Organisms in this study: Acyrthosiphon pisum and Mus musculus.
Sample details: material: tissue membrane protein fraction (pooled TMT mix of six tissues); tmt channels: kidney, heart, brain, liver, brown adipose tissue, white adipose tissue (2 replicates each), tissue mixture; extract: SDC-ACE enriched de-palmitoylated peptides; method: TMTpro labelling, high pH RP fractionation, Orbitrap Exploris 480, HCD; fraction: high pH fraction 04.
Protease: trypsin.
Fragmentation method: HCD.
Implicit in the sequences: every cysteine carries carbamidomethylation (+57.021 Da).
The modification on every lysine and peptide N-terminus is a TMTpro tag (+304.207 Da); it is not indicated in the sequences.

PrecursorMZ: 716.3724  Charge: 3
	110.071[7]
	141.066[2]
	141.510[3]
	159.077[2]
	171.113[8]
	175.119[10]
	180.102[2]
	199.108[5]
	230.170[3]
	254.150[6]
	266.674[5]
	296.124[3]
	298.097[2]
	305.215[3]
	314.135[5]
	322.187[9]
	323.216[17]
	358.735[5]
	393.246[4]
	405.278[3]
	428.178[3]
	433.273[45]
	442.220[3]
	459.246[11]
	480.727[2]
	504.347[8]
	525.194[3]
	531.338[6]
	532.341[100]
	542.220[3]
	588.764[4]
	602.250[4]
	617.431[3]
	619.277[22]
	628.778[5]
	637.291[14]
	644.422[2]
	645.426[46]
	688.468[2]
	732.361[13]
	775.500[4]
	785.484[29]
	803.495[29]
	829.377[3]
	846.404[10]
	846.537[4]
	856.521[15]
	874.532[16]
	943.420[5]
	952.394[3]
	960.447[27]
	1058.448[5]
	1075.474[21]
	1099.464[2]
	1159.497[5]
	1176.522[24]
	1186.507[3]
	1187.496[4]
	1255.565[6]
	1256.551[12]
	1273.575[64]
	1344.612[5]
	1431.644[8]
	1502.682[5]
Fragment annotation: 175.119 (y1 +R), 322.187 (y2 +F), 459.246 (y3 +H), 619.277 (y4 +C), 732.361 (y5 +L), 846.404 (y6 +N), 960.447 (y7 +N), 480.727 (y7++), 1075.474 (y8 +D), 1176.522 (y9 +T), 588.764 (y9++), 1273.575 (y10 +P), 637.291 (y10++), 1344.612 (y11 +A), 1431.644 (y12 +S), 1502.682 (y13 +A), 433.273 (b1 +Q), 532.341 (b2 +V), 645.426 (b3 +L), 803.495 (b5 +AS), 874.532 (b6 +A), 442.220 (y3-NH3), 602.250 (y4-NH3), 829.377 (y6-NH3), 943.420 (y7-NH3), 1058.448 (y8-NH3), 1159.497 (y9-NH3), 1255.565 (y10-H2O), 1256.551 (y10-NH3), 628.778 (y10-NH3++), 785.484 (b5-H2O), 856.521 (b6-H2O), 405.278 (a1), 504.347 (a2), 617.431 (a3), 775.500 (a5), 846.537 (a6), 141.066 (AS-H2O internal), 159.077 (AS internal), 171.113 (PT-CO internal), 199.108 (PT internal), 296.124 (PTD-H2O internal), 298.097 (CH internal), 314.135 (PTD internal), 428.178 (PTDN internal), 542.220 (PTDNN internal), 110.071 (immonium H), 305.215 (tag ion)
Best hit: QVLASAPTDNNLCHFR [0.99]
Elemental formula: C86[13C]7H148N26[15N]2O28S | Calculated monoisotopic mass: 2146.0914 Da | Bond coverage: 15 of 15 | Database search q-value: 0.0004 | Order not shown by the fragments: none